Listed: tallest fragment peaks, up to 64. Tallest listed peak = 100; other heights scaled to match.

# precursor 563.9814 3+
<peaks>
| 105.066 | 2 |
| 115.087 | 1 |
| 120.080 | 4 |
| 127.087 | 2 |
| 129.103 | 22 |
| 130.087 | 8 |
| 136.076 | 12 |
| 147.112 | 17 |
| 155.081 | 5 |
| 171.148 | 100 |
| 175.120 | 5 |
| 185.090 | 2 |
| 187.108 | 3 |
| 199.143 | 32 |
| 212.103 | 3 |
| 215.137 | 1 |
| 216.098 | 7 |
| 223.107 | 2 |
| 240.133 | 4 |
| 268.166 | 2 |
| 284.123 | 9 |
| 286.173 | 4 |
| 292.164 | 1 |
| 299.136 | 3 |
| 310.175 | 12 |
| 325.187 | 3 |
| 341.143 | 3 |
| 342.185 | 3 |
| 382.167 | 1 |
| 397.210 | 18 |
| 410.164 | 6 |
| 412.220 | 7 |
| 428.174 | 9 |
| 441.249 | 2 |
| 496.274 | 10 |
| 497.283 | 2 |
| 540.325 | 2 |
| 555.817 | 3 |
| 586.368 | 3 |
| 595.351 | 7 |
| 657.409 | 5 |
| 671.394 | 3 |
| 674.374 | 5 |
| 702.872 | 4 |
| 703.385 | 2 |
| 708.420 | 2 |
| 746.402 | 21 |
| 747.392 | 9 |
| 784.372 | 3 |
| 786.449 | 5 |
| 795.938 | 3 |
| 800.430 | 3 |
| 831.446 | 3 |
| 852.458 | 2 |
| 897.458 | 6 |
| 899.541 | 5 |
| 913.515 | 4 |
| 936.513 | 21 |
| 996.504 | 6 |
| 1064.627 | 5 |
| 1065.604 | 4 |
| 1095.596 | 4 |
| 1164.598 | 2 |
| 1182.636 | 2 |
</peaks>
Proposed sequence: VVSGPGEKPMIVVSYK
Confidence in the match: confident, 99%
Could also be: none found
Chemical formula: C77H128N18O22S
Theoretical neutral mass: 1688.9171 Da
Explained intensity: 76%
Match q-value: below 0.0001
Observed mass: 1688.922 Da
Residues the ladder does not order: P5-E7, P9-M10
Marked peaks: int(GP-28) = 127.087, y1-18 = 129.103, y1-17 = 130.087, immonium Y = 136.076, y1 = 147.112, int(GP) = 155.081, a2 = 171.148, int(VS) = 187.108, b2 = 199.143, int(GPG) = 212.103, y4-17^2 = 240.133, b3-18 = 268.166, int(PGE) = 284.123, b3 = 286.173, y2-18 = 292.164, int(SGPG) = 299.136, y2 = 310.175, b4-18 = 325.187, int(GPGE) = 341.143, int(PMI) = 342.185, y3 = 397.210, int(PGEK) = 412.220, int(PMIV) = 441.249, y4 = 496.274, y5 = 595.351, y12^2 = 674.374, y13^2 = 702.872, y6 = 708.420, y14^2 = 746.402, y15^2 = 795.938, y8 = 936.513, y9 = 1064.627, b11 = 1095.596

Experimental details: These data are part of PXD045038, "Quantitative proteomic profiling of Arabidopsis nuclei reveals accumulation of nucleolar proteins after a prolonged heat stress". The sample was prepared from Arabidopsis thaliana. Percoll-gradient nuclei isolation from seedlings; nuclear proteins stacked in SDS-PAGE gel, in-gel trypsin digestion; nanoAcquity nanoLC coupled to Q Exactive Plus, data-dependent acquisition, label-free XIC quantification (Proline). Digestion enzyme: trypsin. Spectrometer: Q Exactive Plus.